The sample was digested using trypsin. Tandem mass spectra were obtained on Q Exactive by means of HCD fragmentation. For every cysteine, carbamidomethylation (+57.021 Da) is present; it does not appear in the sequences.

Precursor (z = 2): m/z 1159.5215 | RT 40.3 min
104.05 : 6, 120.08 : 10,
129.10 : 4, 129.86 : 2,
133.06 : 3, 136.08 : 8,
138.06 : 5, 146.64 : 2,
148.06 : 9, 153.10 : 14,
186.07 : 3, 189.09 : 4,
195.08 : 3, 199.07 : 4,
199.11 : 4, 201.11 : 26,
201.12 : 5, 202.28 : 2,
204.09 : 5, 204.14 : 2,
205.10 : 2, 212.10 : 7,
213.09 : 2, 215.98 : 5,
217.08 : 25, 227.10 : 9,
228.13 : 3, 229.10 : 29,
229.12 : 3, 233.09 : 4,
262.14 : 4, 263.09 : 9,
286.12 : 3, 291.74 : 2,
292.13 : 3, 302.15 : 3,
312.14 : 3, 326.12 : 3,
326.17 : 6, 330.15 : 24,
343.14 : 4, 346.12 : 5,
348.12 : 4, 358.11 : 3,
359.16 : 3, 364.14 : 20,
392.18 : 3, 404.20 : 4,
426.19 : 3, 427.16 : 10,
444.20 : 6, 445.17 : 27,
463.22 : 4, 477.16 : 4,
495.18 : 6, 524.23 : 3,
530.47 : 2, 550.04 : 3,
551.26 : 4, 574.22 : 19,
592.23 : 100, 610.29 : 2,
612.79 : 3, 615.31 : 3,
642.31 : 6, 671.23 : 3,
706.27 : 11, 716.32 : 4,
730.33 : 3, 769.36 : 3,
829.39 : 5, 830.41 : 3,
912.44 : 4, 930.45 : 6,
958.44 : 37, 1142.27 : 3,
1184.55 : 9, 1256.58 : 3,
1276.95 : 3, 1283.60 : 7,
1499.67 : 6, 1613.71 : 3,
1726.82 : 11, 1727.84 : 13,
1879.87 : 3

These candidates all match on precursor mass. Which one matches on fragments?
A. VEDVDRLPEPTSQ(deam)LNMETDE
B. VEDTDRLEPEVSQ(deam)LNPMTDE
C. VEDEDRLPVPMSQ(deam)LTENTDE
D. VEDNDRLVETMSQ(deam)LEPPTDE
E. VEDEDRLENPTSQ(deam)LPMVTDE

(B)

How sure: probable
Peak identities: y5 (592.23) | b8 (958.44) | internal PM (229.10) | internal PMTD (445.17) | internal PM-CO (201.11) | internal DT (217.08) | internal PMT (330.15) | y3 (364.14) | y5-H2O (574.22) | b15 (1726.82) | y6 (706.27) | b10 (1184.55) | y1 (148.06) | y2 (263.09) | internal EP (227.10) | b11 (1283.60) | internal NP (212.10) | a8 (930.45) | Imm-M (104.05) | internal PEV (326.17) | b13 (1499.67) | y4 (495.18) | b11(2+) (642.31) | y3-H2O (346.12) | a2 (201.12) | b7 (829.39) | internal MT (233.09) | y4-H2O (477.16) | internal DT-CO (189.09) | internal DT-H2O (199.07) | internal NPM (343.14) | internal MTD (348.12) | b16(2+) (912.44) | internal EP-CO (199.11) | b6 (716.32) | internal PMT-H2O (312.14) | internal LN (228.13) | b2 (229.12) | internal MT-CO (205.10)